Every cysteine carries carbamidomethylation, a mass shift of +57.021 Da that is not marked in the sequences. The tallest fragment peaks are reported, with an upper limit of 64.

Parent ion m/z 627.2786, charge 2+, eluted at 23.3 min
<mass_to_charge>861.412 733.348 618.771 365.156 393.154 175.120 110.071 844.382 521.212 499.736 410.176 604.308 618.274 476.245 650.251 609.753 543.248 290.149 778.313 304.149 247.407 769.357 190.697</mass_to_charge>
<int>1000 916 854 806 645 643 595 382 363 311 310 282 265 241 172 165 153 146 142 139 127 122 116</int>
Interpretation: [-17.0265]-QGSHQEQSVDR
Estimated probability: 0.99
Not ruled out: none close
Chemical formula: C49H76N18O21; Matched intensity: 92%; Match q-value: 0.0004; Source protein: Filaggrin (FLG, P20930); Taxon: Homo sapiens; Measured neutral mass: 1252.543 Da; Order not fixed by the main ion series: Q1-G2, S8-V9
Marked peaks: [(175.120, "y1"), (290.149, "y2"), (476.245, "y4"), (604.308, "y5"), (733.348, "y6"), (861.412, "y7"), (499.736, "y8++"), (543.248, "y9++"), (393.154, "b4"), (521.212, "b5"), (650.251, "b6"), (778.313, "b7"), (844.382, "y7-NH3"), (365.156, "a4"), (618.274, "p-H2O++"), (618.771, "p-NH3++"), (410.176, "int GSHQ"), (110.071, "immonium H")]

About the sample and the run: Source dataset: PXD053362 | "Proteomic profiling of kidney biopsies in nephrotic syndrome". Sample organism: Homo sapiens. FFPE biopsy sections laser-microdissected (glomeruli, tubulointerstitium); SDS lysis with ultrasonication, S-Trap trypsin digestion, Oligo R3 desalting; nanoLC on CSH C18 column with UltiMate 3000 coupled to Orbitrap Exploris 480, label-free DDA, MaxQuant. Sample details: material: laser-microdissected kidney biopsy tissue (FFPE); clinical group: idiopathic nephrotic syndrome. enzyme=trypsin. The fragmentation method was HCD, and the measurements were made on Orbitrap Exploris 480.